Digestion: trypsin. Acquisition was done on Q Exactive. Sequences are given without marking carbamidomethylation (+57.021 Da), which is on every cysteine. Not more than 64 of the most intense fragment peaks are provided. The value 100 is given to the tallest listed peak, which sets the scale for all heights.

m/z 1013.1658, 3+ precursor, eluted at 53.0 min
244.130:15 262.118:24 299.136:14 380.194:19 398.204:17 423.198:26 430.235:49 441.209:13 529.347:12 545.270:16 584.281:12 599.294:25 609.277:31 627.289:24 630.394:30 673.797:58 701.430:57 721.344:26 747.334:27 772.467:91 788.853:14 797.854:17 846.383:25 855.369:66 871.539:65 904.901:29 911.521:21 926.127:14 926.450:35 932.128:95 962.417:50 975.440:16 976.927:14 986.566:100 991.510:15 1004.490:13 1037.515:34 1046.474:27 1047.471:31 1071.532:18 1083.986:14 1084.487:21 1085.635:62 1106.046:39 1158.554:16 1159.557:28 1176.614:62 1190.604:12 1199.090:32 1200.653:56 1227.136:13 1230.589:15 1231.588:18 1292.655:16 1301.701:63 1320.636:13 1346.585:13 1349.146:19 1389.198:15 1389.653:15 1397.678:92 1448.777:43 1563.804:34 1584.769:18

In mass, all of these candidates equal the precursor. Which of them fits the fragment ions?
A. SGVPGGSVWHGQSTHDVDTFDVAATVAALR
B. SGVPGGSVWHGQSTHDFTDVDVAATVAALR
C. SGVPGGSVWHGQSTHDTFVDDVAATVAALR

Option: B; peptide: SGVPGGSVWHGQSTHDFTDVDVAATVAALR. Per candidate, the matched b and y ions number 17 for A, 21 for B and 18 for C.

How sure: near certain
Annotated peaks: b3 = 244.130, internal PGGS = 299.136, b5-H2O = 380.194, b5 = 398.204, y5 = 529.347, internal PGGSVW = 584.281, y6 = 630.394, y7 = 701.430, y8 = 772.467, y9 = 871.539, y27³⁺ = 932.128, b19²⁺ = 976.927, y10 = 986.566, y20²⁺ = 1037.515, b21²⁺ = 1083.986, b21²⁺+i = 1084.487, y11 = 1085.635, y21²⁺ = 1106.046, y22²⁺ = 1199.090, y12 = 1200.653, y13 = 1301.701, y25²⁺ = 1320.636, y26²⁺ = 1349.146, y27²⁺ = 1397.678, y14 = 1448.777, y15 = 1563.804